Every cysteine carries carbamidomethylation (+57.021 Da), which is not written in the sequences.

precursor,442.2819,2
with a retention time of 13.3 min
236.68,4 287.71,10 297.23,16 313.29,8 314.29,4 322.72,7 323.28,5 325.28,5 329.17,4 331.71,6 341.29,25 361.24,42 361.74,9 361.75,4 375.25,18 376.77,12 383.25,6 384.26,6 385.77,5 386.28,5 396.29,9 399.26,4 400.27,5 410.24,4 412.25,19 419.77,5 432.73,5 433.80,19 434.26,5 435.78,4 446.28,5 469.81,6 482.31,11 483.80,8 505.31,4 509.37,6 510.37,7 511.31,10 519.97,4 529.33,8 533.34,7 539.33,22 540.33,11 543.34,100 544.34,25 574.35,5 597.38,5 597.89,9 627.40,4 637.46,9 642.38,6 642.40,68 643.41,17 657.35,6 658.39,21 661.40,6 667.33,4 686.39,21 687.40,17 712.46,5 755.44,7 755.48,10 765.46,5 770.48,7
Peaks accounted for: a3 313.29 | b3-18 323.28 | b3 341.29 | y3 375.25 | b7^2 376.77 | y4 446.28 | b5 509.37 | y5 543.34 | y5 iso1 544.34 | b6 637.46 | y6 642.40 | y6 iso1 643.41 | y7 755.48
Possible sequences: {"KIVPAKDL": "fairly confident", "LKVPAKVE": "doubtful"}
More than one peptide fits the precursor and some of the fragments.
Mods: none
Elemental formula: C41H74N10O11
Calculated monoisotopic mass: 882.5539 Da
Bonds covered: 7 of 7
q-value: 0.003
Species: Homo sapiens
Observed mass: 882.549 Da

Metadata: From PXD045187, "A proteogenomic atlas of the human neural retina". Material from Homo sapiens was analysed. The sample: material: neural retina; clinical group: healthy (no visual impairment). The sample was digested using chymotrypsin. Acquisition was done on timsTOF Pro 2. Fragments were measured at unit resolution, so match them within 0.5 m/z.